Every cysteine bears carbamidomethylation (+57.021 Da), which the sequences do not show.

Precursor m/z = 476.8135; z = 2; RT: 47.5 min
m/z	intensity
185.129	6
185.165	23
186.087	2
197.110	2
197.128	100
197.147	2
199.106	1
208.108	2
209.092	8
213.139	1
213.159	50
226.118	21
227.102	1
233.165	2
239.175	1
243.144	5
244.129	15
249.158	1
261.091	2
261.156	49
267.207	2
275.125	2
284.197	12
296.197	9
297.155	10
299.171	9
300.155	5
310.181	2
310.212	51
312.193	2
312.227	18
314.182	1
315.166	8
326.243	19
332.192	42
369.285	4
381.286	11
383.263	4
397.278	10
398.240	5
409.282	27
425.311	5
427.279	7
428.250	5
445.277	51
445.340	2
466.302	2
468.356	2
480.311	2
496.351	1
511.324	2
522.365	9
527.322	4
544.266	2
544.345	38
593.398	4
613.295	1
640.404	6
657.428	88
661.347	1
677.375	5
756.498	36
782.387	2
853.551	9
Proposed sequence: VPVLVLANK
Certainty: 99%
Modified residues: none
Chemical formula: C45H81N11O11
Theoretical neutral mass: 951.6117 Da
Mass error: +0.8 ppm
Neutral mass: 951.612 Da
Order taken from the database: N8-K9
Fragment matches: 185.129 = int. LA | 185.165 = int. VL-CO | 186.087 = int. AN | 197.128 = b2 | 213.159 = int. VL | 243.144 = y2-H2O | 244.129 = y2-NH3 | 261.156 = y2 | 284.197 = int. VLA | 296.197 = b3 | 299.171 = int. LAN | 310.212 = int. PVL | 312.227 = int. VLV | 314.182 = y3-H2O | 315.166 = y3-NH3 | 326.243 = int. LVL | 332.192 = y3 | 381.286 = a4 | 397.278 = int. LVLA | 398.240 = int. VLAN | 409.282 = b4 | 425.311 = int. VLVL | 427.279 = y8++ | 428.250 = y4-NH3 | 445.277 = y4 | 522.365 = int. PVLVL | 527.322 = y5-NH3 | 544.345 = y5 | 593.398 = int. PVLVLA | 640.404 = y6-NH3 | 657.428 = y6 | 756.498 = y7 | 853.551 = y8

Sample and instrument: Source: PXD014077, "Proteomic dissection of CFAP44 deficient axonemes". Sampled organism(s): Leishmania mexicana MHOM/GT/2001/U1103. The sample: strain: MHOM/GT/2001/U1103 Cas9 T7; material: flagellar skeletons (axonemes) of promastigotes; genotype: parental (Cas9 T7); extract: detergent- and salt-insoluble flagellar skeleton fraction. Protease: trypsin. Mass spectrometer Q Exactive, fragmentation HCD.